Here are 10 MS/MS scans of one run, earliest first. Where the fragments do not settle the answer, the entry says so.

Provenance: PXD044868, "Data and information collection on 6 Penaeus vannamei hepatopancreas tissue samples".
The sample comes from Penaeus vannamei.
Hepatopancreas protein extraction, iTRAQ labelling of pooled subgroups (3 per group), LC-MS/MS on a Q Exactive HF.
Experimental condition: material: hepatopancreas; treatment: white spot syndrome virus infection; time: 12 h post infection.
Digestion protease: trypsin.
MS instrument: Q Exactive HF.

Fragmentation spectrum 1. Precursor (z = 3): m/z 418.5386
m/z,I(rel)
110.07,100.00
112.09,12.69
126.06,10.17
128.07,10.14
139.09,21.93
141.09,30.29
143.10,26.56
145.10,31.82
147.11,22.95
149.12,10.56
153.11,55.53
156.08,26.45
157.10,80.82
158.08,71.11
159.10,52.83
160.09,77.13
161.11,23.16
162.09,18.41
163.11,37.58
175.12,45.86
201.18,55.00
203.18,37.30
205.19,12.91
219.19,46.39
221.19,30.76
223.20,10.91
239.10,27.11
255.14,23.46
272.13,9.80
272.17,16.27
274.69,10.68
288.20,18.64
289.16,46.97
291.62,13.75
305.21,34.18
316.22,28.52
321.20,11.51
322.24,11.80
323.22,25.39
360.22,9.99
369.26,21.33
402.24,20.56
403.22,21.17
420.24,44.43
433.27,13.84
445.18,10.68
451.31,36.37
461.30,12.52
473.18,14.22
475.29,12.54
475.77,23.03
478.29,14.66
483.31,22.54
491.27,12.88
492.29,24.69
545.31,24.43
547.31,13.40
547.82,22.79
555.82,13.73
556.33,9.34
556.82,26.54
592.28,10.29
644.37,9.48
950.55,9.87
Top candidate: HDGYHVIQER (0.50); or none of these (0.50)
Peak assignments: 175.12 (y1+), 545.31 (y4+), 644.37 (y5+), 473.18 (b4+), 445.18 (a4+), 110.07 (immonium H), 112.09 (immonium R-NH3)

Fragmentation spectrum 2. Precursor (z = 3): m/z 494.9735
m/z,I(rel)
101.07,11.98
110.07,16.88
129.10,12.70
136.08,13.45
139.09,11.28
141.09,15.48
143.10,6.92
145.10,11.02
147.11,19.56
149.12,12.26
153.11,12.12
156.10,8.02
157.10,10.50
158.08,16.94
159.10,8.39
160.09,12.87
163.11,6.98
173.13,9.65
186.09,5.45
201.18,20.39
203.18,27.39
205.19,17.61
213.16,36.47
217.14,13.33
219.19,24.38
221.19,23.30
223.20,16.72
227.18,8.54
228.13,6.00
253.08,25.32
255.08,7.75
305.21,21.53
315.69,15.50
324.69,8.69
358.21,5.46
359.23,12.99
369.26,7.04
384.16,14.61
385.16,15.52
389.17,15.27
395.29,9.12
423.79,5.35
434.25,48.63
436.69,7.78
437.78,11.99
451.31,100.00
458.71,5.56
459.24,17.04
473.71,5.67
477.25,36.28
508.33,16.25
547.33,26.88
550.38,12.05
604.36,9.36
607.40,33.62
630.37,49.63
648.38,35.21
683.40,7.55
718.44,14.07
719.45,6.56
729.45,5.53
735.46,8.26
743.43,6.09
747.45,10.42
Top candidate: [iTRAQ8plex]-EITVQGVK[iTRAQ8plex] selected as M+1 (0.98)
Matched intensity: 34%
Peak assignments: 451.31 (y1+), 550.38 (y2+), 607.40 (y3+), 735.46 (y4+), 434.25 (b1+), 547.33 (b2+), 648.38 (b3+), 747.45 (b4+), 718.44 (y4-NH3+), 630.37 (b3-H2O+), 729.45 (b4-H2O+), 719.45 (a4+), 101.07 (immonium Q)

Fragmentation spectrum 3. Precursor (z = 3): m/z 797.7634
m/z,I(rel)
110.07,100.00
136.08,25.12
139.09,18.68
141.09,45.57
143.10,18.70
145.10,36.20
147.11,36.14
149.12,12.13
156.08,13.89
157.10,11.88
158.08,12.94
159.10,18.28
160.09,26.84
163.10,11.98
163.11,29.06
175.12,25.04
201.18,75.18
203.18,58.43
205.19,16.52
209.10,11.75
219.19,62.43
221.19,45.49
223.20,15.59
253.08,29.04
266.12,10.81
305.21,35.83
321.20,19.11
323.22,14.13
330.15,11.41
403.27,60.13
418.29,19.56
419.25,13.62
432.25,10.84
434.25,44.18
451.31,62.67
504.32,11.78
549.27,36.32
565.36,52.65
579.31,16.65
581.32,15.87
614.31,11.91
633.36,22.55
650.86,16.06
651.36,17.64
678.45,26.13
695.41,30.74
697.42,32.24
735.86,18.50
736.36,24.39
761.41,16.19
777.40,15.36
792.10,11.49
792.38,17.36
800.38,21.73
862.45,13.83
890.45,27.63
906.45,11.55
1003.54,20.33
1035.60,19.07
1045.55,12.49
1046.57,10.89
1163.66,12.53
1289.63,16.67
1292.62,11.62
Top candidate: [iTRAQ8plex]-NINDEISHQDEIINK[iTRAQ8plex] selected as M+1 (0.99)
Matched intensity: 29%
Peak assignments: 451.31 (y1+), 565.36 (y2+), 678.45 (y3+), 1035.60 (y6+), 1163.66 (y7+), 650.86 (y8++), 419.25 (b1+), 761.41 (b4+), 890.45 (b5+), 1003.54 (b6+), 614.31 (b8++), 735.86 (b10++), 800.38 (b11++), 862.45 (a5+), 110.07 (immonium H), 651.36 (y8++ isotope), 736.36 (b10++ isotope)

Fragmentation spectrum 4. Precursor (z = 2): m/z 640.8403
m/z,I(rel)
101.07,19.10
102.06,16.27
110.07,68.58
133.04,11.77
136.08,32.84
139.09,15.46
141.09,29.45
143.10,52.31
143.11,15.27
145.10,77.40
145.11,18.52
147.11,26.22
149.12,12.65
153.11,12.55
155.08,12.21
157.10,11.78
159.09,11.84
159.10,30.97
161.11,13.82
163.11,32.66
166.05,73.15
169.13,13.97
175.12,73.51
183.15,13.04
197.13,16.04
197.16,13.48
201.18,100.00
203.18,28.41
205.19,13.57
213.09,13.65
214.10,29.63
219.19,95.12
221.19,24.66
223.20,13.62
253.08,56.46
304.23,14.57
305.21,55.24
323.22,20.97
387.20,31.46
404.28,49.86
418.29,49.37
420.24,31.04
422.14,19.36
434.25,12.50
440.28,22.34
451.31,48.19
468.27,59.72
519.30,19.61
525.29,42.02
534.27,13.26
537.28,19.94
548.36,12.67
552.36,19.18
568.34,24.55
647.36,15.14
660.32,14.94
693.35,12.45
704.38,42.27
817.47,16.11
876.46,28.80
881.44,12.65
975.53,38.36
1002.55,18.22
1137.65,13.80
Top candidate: [iTRAQ8plex]-DGGIGIQGIM[Oxidation] (0.80); or none of these (0.20)
Peak assignments: 166.05 (y1+), 420.24 (b1+), 534.27 (b3+), 647.36 (b4+), 704.38 (b5+), 817.47 (b6+), 1002.55 (b8+), 102.06 (y1-CH4SO+), 101.07 (immonium Q)

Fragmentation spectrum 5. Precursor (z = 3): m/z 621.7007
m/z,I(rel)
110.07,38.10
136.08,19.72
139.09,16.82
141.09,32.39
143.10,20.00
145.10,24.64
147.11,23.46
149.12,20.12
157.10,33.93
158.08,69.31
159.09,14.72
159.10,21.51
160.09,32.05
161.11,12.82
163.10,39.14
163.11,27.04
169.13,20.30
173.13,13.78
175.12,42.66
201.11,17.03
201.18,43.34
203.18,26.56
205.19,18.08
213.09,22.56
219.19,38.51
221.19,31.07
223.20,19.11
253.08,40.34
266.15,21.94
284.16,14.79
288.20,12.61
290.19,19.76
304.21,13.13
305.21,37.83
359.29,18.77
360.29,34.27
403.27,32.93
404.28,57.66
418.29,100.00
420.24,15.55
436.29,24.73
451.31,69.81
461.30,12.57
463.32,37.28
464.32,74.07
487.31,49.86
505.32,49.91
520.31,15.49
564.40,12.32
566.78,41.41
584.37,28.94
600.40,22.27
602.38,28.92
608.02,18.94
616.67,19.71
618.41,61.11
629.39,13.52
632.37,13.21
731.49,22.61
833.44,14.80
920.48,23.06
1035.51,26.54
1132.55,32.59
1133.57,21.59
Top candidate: [iTRAQ8plex]-VTILPN[Deamidated]SSNTSGVLR (0.80); or [iTRAQ8plex]-VTILPNSSNTSGVLR selected as M+1 (0.10)
Peak assignments for the leading candidate: 175.12 (y1+), 288.20 (y2+), 632.37 (y6+), 833.44 (y8+), 920.48 (y9+), 1035.51 (y10+), 1132.55 (y11+), 566.78 (y11++), 404.28 (b1+), 505.32 (b2+), 618.41 (b3+), 731.49 (b4+), 487.31 (b2-H2O+), 600.40 (b3-H2O+)

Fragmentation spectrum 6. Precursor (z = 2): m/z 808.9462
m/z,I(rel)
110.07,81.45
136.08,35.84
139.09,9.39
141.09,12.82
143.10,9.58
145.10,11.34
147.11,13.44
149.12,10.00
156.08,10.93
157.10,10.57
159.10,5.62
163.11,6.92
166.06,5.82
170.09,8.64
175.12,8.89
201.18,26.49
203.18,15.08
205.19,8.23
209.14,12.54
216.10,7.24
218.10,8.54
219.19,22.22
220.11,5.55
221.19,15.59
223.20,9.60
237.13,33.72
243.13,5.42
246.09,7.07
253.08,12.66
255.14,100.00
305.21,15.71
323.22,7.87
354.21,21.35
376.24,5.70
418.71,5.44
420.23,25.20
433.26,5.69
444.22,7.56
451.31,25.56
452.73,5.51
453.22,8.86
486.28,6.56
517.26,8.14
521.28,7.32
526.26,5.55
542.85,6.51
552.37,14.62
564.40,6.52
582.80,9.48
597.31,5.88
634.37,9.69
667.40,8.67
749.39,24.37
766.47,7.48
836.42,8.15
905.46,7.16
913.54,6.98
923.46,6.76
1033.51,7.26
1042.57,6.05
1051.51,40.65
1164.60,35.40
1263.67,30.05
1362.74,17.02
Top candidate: [iTRAQ8plex]-DTLDSSQLVVHV (0.99)
Matched intensity: 48%
Peak assignments: 255.14 (y2+), 354.21 (y3+), 420.23 (b1+), 521.28 (b2+), 634.37 (b3+), 749.39 (b4+), 836.42 (b5+), 923.46 (b6+), 1051.51 (b7+), 1164.60 (b8+), 1263.67 (b9+), 1362.74 (b10+), 237.13 (y2-H2O+), 1033.51 (b7-H2O+), 216.10 (int SQ), 110.07 (immonium H)

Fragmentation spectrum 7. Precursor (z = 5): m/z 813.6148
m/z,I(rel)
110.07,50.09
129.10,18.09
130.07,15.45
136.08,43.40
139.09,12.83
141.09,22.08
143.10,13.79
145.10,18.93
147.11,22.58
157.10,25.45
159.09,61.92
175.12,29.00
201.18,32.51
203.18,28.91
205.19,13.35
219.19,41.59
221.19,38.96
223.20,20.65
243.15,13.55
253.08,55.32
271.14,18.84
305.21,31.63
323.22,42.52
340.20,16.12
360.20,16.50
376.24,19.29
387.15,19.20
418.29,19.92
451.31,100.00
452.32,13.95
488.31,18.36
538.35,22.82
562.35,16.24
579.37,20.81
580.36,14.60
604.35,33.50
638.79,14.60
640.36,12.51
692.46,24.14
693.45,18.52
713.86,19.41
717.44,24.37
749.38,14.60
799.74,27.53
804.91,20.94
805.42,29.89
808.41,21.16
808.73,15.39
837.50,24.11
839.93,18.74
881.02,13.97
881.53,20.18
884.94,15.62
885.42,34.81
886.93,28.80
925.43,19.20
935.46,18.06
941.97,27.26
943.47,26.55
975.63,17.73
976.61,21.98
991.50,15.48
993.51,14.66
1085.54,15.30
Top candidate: [iTRAQ8plex]-AIDIPAQ[Deamidated]GHAASGDC[Carbamidomethyl]IVSGWGTTSEGGSTPSVLQK[iTRAQ8plex] (0.70); or [iTRAQ8plex]-AIDIPAQGHAASGDC[Carbamidomethyl]IVSGWGTTSEGGSTPSVLQK[iTRAQ8plex] selected as M+1 (0.10); or none of these (0.20)
Peak assignments for the leading candidate: 451.31 (y1+), 579.37 (y2+), 692.46 (y3+), 975.63 (y6+), 488.31 (y6++), 604.35 (b3+), 717.44 (b4+), 640.36 (b10++), 805.42 (b14++), 885.42 (b15++), 941.97 (b16++), 991.50 (b17++), 562.35 (y2-NH3+), 110.07 (immonium H), 159.09 (immonium W)

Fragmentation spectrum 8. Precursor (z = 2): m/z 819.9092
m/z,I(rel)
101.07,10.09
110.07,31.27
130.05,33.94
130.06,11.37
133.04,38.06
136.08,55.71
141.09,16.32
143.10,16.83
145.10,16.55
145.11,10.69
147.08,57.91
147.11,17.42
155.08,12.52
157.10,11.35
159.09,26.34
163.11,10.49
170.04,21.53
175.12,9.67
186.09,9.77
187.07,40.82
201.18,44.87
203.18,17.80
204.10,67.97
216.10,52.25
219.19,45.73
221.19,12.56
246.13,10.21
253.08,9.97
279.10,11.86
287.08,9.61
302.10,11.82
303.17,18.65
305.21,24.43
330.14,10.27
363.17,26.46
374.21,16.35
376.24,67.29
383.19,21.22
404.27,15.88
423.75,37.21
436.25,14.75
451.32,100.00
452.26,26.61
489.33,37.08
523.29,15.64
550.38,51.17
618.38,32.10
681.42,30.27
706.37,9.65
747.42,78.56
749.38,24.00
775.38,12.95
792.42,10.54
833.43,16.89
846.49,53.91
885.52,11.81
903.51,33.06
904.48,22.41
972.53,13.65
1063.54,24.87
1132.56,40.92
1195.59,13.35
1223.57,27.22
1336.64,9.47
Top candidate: [iTRAQ8plex]-ALEEVGC[Carbamidomethyl]C[Carbamidomethyl]IVGQ (0.99)
Matched intensity: 33%
Peak assignments: 147.08 (y1+), 204.10 (y2+), 303.17 (y3+), 489.33 (b2+), 618.38 (b3+), 747.42 (b4+), 846.49 (b5+), 903.51 (b6+), 1063.54 (b7+), 1223.57 (b8+), 130.05 (y1-NH3+), 186.09 (y2-H2O+), 187.07 (y2-NH3+), 101.07 (immonium Q), 133.04 (immonium C(cam))

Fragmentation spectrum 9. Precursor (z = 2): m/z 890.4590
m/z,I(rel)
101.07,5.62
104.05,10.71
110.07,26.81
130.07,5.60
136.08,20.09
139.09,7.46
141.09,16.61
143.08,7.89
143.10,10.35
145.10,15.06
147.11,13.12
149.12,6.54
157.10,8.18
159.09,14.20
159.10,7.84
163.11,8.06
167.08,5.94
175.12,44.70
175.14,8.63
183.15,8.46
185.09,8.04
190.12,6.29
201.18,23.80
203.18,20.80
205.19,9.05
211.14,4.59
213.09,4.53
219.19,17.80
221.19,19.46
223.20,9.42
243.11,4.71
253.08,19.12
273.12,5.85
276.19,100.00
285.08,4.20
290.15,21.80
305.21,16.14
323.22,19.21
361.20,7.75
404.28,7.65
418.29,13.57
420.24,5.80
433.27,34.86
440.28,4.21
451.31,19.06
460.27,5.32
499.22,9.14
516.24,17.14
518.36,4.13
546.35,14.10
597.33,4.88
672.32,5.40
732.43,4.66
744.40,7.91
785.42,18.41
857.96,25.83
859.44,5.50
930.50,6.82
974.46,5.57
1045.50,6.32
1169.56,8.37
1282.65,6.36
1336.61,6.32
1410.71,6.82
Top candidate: [iTRAQ8plex]-QIWM[Oxidation]DLGVPEDR selected as M+1 (0.99)
Matched intensity: 31%
Peak assignments: 175.12 (y1+), 290.15 (y2+), 516.24 (y4+), 672.32 (y6+), 785.42 (y7+), 433.27 (b1+), 546.35 (b2+), 732.43 (b3+), 273.12 (y2-NH3+), 499.22 (y4-NH3+), 1169.56 (y10-CH4SO+), 1282.65 (y11-CH4SO+), 930.50 (b5-CH4SO+), 518.36 (a2+), 857.96 (prec-CH4SO++), 101.07 (immonium Q), 104.05 (immonium M), 159.09 (immonium W)

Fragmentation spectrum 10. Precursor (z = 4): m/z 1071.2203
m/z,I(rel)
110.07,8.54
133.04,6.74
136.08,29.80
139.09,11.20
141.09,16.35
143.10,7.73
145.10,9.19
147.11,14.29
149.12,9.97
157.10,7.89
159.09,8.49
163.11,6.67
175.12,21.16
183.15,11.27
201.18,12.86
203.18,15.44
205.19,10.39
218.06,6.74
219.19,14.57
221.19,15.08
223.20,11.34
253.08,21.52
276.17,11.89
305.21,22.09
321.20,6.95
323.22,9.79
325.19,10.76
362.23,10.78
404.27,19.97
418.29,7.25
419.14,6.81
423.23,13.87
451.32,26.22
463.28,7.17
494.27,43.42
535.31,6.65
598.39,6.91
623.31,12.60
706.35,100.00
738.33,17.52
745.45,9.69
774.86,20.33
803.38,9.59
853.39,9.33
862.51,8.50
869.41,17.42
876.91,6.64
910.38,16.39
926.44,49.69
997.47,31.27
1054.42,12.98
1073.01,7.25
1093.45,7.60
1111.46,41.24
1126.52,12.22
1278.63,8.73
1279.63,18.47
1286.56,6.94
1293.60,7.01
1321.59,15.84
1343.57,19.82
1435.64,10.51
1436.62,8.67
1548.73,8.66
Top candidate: [iTRAQ8plex]-GTC[Carbamidomethyl]N[Deamidated]GDSGGPLNLN[Deamidated]GM[Oxidation]TYGITSFGSSAGC[Carbamidomethyl]EAGYPDAFTR (0.70); or [iTRAQ8plex]-GTC[Carbamidomethyl]N[Deamidated]GDSGGPLNLNGM[Oxidation]TYGITSFGSSAGC[Carbamidomethyl]EAGYPDAFTR selected as M+1 (0.25)
Peak assignments for the leading candidate: 175.12 (y1+), 276.17 (y2+), 423.23 (y3+), 494.27 (y4+), 706.35 (y6+), 869.41 (y7+), 926.44 (y8+), 997.47 (y9+), 1126.52 (y10+), 1286.56 (y11+), 1343.57 (y12+), 362.23 (b1+), 463.28 (b2+), 623.31 (b3+), 738.33 (b4+), 910.38 (b6+), 1054.42 (b8+), 1111.46 (b9+), 1321.59 (b11+), 1435.64 (b12+), 1548.73 (b13+), 1093.45 (b9-H2O+), 1293.60 (a11+), 218.06 (int GC[Carbamidomethyl]), 325.19 (int PLN), 133.04 (immonium C(cam)), 136.08 (immonium Y)